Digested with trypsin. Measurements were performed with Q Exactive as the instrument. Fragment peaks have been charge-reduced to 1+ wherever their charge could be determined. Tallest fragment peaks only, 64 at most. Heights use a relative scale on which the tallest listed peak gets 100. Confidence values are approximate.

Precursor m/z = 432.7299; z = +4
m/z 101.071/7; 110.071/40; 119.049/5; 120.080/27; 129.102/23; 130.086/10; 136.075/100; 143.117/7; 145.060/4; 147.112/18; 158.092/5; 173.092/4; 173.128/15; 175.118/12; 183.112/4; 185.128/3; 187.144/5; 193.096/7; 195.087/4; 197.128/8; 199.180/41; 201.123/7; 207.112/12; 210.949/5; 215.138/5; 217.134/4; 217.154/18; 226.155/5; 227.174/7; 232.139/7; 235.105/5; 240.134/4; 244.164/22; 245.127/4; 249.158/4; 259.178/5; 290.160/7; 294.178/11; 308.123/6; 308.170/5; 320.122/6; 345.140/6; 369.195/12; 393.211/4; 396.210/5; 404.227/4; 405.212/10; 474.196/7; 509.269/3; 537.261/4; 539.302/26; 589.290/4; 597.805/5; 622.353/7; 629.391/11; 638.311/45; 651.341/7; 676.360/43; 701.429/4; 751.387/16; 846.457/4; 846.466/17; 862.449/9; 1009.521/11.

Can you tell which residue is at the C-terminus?
R, arginine.

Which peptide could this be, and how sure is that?
1. ISGYINAYGLHGIHGR 99%

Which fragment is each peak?
immonium H	110.07
immonium Y	136.08
SG internal	145.06
y(1)-17	158.09
a(2)	173.13
y(1)	175.12
b(2)-18	183.11
HG internal	195.09
b(2)	201.12
AY-28 internal	207.11
y(2)	232.14
AY internal	235.11
b(3)-18	240.13
SGY internal	308.12
GLH internal	308.17
y(3)	369.20
AYGL internal	405.21
y(5)	539.30
y(11)-17^2	589.29
y(11)^2	597.81
y(6)	676.36
y(8)	846.47
y(9)	1009.52

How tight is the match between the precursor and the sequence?
Referenced to the computed m/z of 432.7299, the error is +0.1 ppm.